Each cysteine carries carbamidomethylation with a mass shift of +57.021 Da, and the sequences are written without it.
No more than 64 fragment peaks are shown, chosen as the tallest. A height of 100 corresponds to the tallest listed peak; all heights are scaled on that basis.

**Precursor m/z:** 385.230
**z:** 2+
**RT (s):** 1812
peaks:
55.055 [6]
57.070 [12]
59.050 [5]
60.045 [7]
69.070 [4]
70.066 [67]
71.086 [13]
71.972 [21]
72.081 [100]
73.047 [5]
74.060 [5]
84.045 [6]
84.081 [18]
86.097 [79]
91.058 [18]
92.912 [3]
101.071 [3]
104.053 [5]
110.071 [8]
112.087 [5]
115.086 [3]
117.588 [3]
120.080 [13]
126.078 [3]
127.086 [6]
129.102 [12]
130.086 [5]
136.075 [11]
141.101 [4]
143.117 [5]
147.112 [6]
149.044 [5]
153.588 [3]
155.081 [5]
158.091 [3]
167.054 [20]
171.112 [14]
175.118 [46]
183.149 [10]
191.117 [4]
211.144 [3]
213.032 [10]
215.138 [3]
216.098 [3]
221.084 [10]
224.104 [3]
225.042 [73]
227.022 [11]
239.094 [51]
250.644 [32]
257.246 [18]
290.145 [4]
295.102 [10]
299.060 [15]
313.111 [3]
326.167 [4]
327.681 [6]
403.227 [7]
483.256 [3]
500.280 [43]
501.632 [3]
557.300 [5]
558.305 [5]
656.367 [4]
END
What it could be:
- LGVPIDR, probability 99%
PTMs: none | Molecular formula: C34H60N10O10 | Protein's organism: Nitrospira moscoviensis | Precursor neutral mass: 768.445 Da | Residues whose order the peaks leave open: none
Peak assignments:
| m/z | ion |
|---|---|
| 70.066 | immonium P |
| 72.081 | immonium V |
| 86.097 | immonium L/I |
| 112.087 | immonium R-NH3 |
| 143.117 | a2+ |
| 158.091 | y1-NH3+ |
| 171.112 | b2+ |
| 175.118 | y1+ |
| 183.149 | internal PI-CO |
| 211.144 | internal PI |
| 250.644 | y4++ |
| 290.145 | y2+ |
| 326.167 | internal PID |
| 403.227 | y3+ |
| 483.256 | y4-NH3+ |
| 500.280 | y4+ |
| 656.367 | y6+ |

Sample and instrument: This one is from Nitrospira moscoviensis. Conditions of this sample: run type: fraction series; strain: M-1; genome: NZ_CP011801.1; material: cells; medium: NOB mineral salts medium with nitrite; setting: membrane bioreactor, steady state; extract: soluble protein fraction, high pH reversed-phase fractionated; fraction: high pH fraction 3. Cleaved with trypsin. MS/MS acquired on Q Exactive.